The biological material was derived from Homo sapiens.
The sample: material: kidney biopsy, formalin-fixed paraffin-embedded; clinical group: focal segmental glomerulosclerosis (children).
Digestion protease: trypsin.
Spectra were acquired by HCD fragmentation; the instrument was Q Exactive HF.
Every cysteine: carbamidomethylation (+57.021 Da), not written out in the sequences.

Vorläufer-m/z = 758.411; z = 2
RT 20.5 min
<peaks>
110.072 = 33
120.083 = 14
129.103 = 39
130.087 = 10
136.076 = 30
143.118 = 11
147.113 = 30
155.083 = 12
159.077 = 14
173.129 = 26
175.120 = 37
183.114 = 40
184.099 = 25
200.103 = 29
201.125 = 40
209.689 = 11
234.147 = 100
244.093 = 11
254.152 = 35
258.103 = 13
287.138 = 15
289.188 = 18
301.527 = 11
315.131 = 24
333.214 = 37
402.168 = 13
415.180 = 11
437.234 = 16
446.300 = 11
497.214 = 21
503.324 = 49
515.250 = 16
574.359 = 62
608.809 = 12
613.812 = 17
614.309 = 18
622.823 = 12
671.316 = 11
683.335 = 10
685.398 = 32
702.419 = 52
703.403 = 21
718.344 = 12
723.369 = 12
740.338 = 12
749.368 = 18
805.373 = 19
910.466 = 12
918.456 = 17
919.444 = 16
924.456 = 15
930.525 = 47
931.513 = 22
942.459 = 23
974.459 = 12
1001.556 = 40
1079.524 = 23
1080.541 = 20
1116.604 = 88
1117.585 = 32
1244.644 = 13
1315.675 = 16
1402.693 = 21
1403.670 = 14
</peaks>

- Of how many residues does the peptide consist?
  14 amino acid residues.

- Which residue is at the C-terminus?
  Lysine, symbol K.

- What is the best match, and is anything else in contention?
  1) ISAQDAK[Succinyl]QAGLVSK, strong, 90%

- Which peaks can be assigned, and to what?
  y(1) 147.113
y(2) 234.147
y(3) 333.214
y(4) 446.300
y(5) 503.324
y(6) 574.359
y(7) 702.419
y(8) 930.525
y(9) 1001.556
y(10) 1116.604
y(11) 1244.644
y(11) 2+ 622.823
y(12) 1315.675
b(2) 201.125
b(5) 515.250
b(8) 942.459
y(1)-H2O 129.103
y(1)-NH3 130.087
y(7)-NH3 685.398
y(11)-NH3 2+ 614.309
b(2)-H2O 183.114
b(3)-H2O 254.152
b(8)-H2O 924.456
a(2) 173.129
int. SA 159.077
int. AQ 200.103
int. QD 244.093
int. SAQ 287.138
int. AQD 315.131

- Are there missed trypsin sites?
  The peptide contains none.

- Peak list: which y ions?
  y1, y2, y3, y4, y5, y6, y7, y8, y9, y10, y11 and y12.

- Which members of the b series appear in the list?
  b2, b5 and b8.